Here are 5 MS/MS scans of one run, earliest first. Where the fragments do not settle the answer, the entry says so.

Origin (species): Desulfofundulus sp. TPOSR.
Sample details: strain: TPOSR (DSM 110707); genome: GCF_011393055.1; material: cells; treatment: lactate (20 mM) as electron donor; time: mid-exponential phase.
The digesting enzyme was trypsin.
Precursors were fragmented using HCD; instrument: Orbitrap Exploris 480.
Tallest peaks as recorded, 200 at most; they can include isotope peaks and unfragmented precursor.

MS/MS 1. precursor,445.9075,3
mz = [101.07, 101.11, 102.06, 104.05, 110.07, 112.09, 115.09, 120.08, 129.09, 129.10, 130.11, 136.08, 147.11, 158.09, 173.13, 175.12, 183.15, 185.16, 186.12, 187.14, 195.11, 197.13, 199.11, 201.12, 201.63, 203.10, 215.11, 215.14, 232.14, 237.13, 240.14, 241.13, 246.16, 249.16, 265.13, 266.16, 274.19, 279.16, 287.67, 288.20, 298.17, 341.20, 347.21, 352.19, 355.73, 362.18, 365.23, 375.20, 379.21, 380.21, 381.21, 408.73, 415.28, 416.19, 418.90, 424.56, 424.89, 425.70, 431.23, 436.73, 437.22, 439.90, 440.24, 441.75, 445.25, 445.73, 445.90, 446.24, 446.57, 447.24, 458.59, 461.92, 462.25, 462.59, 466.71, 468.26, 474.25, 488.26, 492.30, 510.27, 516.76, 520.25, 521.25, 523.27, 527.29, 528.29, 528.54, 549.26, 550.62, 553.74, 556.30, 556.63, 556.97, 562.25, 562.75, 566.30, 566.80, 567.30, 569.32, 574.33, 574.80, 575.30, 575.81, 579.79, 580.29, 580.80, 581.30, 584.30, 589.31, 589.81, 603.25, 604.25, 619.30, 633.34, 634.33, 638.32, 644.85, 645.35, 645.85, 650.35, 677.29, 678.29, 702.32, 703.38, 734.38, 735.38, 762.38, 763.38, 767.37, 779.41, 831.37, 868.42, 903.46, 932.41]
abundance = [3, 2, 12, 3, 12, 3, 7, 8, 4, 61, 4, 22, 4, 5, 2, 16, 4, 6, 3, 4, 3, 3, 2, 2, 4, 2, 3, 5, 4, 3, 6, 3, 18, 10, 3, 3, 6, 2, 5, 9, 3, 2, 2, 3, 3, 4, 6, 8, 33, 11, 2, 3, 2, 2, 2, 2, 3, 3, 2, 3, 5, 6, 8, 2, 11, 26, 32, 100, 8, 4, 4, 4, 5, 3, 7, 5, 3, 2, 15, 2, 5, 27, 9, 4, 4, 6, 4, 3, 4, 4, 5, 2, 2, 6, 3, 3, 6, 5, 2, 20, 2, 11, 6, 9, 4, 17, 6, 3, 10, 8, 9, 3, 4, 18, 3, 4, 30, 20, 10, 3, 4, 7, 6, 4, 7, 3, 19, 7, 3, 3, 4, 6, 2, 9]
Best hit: unassigned

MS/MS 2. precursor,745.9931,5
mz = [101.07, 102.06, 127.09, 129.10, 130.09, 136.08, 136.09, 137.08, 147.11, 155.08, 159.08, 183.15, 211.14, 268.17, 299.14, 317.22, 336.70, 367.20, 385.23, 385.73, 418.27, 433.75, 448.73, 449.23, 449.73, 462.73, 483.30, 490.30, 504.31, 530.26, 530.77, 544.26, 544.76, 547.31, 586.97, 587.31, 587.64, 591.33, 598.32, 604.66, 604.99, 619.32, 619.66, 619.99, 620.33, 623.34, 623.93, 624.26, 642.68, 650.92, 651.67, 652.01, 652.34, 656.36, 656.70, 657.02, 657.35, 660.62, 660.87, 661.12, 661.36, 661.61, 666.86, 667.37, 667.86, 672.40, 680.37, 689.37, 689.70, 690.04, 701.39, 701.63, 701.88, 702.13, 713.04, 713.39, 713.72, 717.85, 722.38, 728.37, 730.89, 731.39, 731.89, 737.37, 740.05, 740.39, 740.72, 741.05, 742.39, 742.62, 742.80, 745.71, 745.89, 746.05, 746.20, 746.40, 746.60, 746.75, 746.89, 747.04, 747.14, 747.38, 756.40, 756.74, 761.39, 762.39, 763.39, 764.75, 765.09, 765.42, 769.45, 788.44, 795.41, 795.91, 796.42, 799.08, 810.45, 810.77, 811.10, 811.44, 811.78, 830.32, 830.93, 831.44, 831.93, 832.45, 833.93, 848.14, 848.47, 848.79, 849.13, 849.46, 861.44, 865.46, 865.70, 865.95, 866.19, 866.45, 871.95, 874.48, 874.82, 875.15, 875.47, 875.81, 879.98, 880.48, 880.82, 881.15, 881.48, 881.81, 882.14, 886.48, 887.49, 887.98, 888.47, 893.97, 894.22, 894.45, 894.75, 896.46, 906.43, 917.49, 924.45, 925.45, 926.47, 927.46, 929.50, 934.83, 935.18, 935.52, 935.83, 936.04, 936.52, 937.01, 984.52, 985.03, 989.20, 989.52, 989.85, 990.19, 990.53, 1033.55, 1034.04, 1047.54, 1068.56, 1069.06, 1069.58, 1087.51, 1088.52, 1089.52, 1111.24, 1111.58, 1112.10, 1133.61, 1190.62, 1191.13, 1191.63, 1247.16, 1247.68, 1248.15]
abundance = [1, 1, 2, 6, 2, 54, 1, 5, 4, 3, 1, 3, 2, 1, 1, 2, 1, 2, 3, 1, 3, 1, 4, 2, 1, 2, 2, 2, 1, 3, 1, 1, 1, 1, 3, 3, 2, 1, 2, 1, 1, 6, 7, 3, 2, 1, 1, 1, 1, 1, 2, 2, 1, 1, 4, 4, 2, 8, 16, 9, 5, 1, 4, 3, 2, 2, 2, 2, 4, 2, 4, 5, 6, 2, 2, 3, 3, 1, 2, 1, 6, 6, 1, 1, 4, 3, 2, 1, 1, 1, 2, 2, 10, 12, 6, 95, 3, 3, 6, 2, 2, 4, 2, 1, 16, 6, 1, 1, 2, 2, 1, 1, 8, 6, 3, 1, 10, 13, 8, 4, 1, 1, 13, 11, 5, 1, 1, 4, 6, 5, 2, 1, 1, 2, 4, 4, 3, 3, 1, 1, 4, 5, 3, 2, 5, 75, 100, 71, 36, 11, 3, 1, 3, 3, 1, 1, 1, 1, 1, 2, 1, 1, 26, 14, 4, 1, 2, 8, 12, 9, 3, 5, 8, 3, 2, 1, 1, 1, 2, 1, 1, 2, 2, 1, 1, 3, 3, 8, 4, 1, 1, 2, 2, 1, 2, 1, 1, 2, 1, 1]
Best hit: unknown

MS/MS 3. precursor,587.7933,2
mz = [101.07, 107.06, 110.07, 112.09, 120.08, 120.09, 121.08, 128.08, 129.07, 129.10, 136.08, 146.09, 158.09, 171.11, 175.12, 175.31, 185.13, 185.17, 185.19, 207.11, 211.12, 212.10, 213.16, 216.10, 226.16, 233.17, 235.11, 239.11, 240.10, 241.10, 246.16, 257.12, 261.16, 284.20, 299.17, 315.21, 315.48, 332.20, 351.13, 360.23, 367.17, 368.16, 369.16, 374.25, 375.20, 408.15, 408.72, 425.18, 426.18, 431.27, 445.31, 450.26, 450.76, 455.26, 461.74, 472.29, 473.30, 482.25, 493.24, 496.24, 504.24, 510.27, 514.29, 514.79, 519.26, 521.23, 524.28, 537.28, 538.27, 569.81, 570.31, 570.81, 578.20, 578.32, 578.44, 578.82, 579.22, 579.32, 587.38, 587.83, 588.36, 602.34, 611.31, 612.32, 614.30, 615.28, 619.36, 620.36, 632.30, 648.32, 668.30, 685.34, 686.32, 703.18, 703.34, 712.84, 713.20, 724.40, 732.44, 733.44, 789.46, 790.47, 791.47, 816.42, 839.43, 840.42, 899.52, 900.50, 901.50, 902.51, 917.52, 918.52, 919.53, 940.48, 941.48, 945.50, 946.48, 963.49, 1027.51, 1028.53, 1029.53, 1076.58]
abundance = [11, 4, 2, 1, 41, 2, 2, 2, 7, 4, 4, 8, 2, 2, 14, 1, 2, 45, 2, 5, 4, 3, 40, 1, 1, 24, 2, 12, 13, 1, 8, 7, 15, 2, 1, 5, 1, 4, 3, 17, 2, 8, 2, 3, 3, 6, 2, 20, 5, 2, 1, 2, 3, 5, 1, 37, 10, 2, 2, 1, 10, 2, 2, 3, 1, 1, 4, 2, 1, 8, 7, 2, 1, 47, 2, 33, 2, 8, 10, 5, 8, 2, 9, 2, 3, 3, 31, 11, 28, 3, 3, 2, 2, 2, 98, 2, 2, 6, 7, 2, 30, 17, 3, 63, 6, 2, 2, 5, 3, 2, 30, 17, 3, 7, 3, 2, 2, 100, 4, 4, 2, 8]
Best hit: FSTDLSTTFR (prob. 0.90)
Monoisotopic mass: 1173.5666 Da
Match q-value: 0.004
Matched peaks:
  112.09 R-NH3 immonium
  120.08 F immonium
  121.08 F immonium iso1
  158.09 y1-NH3
  175.12 y1
  207.11 a2
  235.11 b2
  461.74 y8-H2O^2
  524.28 y4
  611.31 y5
  612.32 y5 iso1
  724.40 y6
  839.43 y7
  940.48 y8
  941.48 y8 iso1
  1027.51 y9

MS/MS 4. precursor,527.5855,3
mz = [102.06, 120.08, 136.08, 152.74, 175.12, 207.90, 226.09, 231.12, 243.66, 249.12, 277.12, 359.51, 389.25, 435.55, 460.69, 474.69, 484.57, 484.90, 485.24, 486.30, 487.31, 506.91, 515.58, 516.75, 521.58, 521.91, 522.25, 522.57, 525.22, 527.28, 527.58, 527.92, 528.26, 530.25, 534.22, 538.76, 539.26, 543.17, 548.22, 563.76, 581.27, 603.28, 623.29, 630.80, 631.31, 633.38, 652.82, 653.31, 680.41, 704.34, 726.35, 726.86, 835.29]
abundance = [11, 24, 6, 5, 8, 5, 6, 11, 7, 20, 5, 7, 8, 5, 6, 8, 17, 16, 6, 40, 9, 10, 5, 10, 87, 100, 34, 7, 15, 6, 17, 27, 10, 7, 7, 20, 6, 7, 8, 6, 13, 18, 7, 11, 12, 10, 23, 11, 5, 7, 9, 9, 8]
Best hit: EFVEEYIFPTLR plus a calcium ion in place of two protons (+37.947 Da), site not determined (prob. 0.90)
Matched peaks:
  102.06 a1
  120.08 F immonium
  136.08 Y immonium
  175.12 y1
  243.66 y4^2
  249.12 a2
  277.12 b2
  389.25 y3
  484.57 y11^3
  484.90 y11^3 iso1
  485.24 y11^3 iso2
  486.30 y4
  487.31 y4 iso1
  521.58 precursor-H2O^3
  521.91 precursor-NH3^3
  522.25 precursor-NH3^3 iso1
  527.58 precursor^3
  527.92 precursor^3 iso1
  530.25 y8-NH3^2
  538.76 y8^2
  539.26 y8^2 iso1
  603.28 y9^2
  633.38 y5
  652.82 y10^2
  726.35 y11^2
  835.29 b6

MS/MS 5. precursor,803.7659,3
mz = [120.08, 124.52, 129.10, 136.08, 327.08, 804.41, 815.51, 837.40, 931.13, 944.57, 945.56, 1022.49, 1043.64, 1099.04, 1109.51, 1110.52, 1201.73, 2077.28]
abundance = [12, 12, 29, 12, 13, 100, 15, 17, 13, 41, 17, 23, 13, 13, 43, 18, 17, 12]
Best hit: IRFLTLAEVTGVSGQEGD(+14.02)FEVK (prob. 0.20); else IRFLTLAEVTGVSGQE(+14.02)GDFEVK (prob. 0.10); else IRFLTLAEVTGVSGQEGDFE(+14.02)VK (prob. 0.10); else something else (prob. 0.60)
The peaks do not settle the modification site.
Matched peaks (top candidate):
  120.08 F immonium
  129.10 y1-H2O
  815.51 b7
  837.40 y7
  944.57 b8
  1022.49 y9
  1043.64 b9
  1109.51 y10
  1110.52 y10 iso1
  1201.73 b11